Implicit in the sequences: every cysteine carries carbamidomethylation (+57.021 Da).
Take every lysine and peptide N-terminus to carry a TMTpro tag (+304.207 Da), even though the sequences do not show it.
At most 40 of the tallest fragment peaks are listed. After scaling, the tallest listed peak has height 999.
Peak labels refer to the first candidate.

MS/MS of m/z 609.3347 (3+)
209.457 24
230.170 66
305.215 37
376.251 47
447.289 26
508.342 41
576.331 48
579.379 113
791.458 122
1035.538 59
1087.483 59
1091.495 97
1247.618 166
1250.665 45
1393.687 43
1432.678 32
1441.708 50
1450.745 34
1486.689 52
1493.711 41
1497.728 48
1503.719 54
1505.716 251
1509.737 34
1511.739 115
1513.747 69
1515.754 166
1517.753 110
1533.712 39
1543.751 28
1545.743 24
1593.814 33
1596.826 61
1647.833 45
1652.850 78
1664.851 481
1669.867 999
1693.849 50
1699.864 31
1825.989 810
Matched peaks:
y2	508.342
y3	579.379
y5	791.458
y9	1250.665
y11	1450.745
b1	376.251
b2	447.289
b3	576.331
b7	1035.538
b9	1247.618
precursor	1825.989
intact tag	305.215
Suggested sequence: AAESSERPDAGK
Match probability: 90%
Close rivals: n/a
Mods: only the fixed ones | Calculated monoisotopic mass: 1824.9827 Da | Precursor error: -0.2 ppm | Bonds covered: 6 of 11 | Species: Python bivittatus

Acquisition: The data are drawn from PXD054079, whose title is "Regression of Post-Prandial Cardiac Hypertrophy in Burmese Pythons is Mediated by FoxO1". The sample was prepared from Python bivittatus. The sample: material: heart ventricle tissue; mixed: pooled feeding timepoints (TMT multiplex). For digestion, trypsin was used. Source instrument: Q Exactive HF-X. Fragment peaks have been charge-reduced to 1+ wherever their charge could be determined.